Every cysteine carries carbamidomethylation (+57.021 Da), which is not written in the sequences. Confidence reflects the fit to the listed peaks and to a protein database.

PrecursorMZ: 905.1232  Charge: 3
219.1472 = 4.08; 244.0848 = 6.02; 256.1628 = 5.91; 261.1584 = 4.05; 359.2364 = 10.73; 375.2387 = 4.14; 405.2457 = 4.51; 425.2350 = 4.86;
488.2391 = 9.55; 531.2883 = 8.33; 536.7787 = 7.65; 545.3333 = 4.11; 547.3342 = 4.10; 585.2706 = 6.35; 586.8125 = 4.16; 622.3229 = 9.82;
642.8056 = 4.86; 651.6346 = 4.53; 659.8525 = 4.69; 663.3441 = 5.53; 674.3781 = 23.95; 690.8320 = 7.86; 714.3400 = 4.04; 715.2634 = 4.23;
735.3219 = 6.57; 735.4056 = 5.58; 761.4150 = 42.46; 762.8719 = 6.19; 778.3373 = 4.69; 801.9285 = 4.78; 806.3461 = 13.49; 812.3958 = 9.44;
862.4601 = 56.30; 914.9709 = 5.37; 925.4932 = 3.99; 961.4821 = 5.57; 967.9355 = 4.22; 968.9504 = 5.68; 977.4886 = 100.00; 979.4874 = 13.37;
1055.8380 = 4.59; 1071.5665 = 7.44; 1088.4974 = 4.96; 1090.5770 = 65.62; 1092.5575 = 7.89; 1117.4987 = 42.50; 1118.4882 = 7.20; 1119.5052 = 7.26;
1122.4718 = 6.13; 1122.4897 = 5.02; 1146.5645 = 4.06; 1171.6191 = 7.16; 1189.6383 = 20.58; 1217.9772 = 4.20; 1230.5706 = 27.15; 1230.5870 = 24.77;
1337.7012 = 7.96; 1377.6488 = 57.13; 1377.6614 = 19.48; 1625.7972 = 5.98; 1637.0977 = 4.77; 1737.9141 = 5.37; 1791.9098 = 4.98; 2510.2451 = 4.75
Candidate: AIAFQDCPVDLFFVLDTSESVALR (99%)
Monoisotopic mass: 2712.3469 Da | Share of listed intensity explained: 63% | Backbone bonds with an ion: 14 of 23 | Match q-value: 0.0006 | From protein: Collagen alpha-1(VI) chain (Col6a1, Q04857) | Position in protein: 27-50 | Organism: Mus musculus | Order not fixed by the main ion series: A1-A3, F4-Q5, D6-C7, P8-D10, S20-V21, A22-R24
Peaks accounted for:
219.1472 = 4.08 = ?; 244.0848 = 6.02 = ?; 256.1628 = 5.91 = b3; 261.1584 = 4.05 = LF internal; 359.2364 = 10.73 = y3; 375.2387 = 4.14 = ?; 405.2457 = 4.51 = ?; 425.2350 = 4.86 = PVDL internal;
488.2391 = 9.55 = ?; 531.2883 = 8.33 = b5; 536.7787 = 7.65 = y10-H2O++; 545.3333 = 4.11 = y5; 547.3342 = 4.10 = ?; 585.2706 = 6.35 = ?; 586.8125 = 4.16 = y11-NH3++; 622.3229 = 9.82 = ?;
642.8056 = 4.86 = ?; 651.6346 = 4.53 = ?; 659.8525 = 4.69 = y12-H2O++; 663.3441 = 5.53 = ?; 674.3781 = 23.95 = y6; 690.8320 = 7.86 = ?; 714.3400 = 4.04 = ?; 715.2634 = 4.23 = ?;
735.3219 = 6.57 = ?; 735.4056 = 5.58 = ?; 761.4150 = 42.46 = y7; 762.8719 = 6.19 = ?; 778.3373 = 4.69 = ?; 801.9285 = 4.78 = ?; 806.3461 = 13.49 = b7; 812.3958 = 9.44 = ?;
862.4601 = 56.30 = y8; 914.9709 = 5.37 = ?; 925.4932 = 3.99 = ?; 961.4821 = 5.57 = ?; 967.9355 = 4.22 = ?; 968.9504 = 5.68 = ?; 977.4886 = 100.00 = y9; 979.4874 = 13.37 = ?;
1055.8380 = 4.59 = ?; 1071.5665 = 7.44 = ?; 1088.4974 = 4.96 = ?; 1090.5770 = 65.62 = y10; 1092.5575 = 7.89 = ?; 1117.4987 = 42.50 = b10; 1118.4882 = 7.20 = ?; 1119.5052 = 7.26 = ?;
1122.4718 = 6.13 = ?; 1122.4897 = 5.02 = ?; 1146.5645 = 4.06 = ?; 1171.6191 = 7.16 = y11-H2O; 1189.6383 = 20.58 = y11; 1217.9772 = 4.20 = ?; 1230.5706 = 27.15 = ?; 1230.5870 = 24.77 = b11;
1337.7012 = 7.96 = ?; 1377.6488 = 57.13 = b12; 1377.6614 = 19.48 = ?; 1625.7972 = 5.98 = ?; 1637.0977 = 4.77 = ?; 1737.9141 = 5.37 = ?; 1791.9098 = 4.98 = ?; 2510.2451 = 4.75 = ?

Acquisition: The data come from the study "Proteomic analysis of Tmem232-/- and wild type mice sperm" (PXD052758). Species of origin: Mus musculus. Recorded for this sample: material: sperm from caudal epididymis; time: 8 weeks old; multiplexed genotypes: Tmem232 knockout and wild type. enzyme=trypsin. The mass spectrometer was timsTOF Pro. Fragment m/z values are singly charged equivalents where a charge could be assigned, and as recorded otherwise.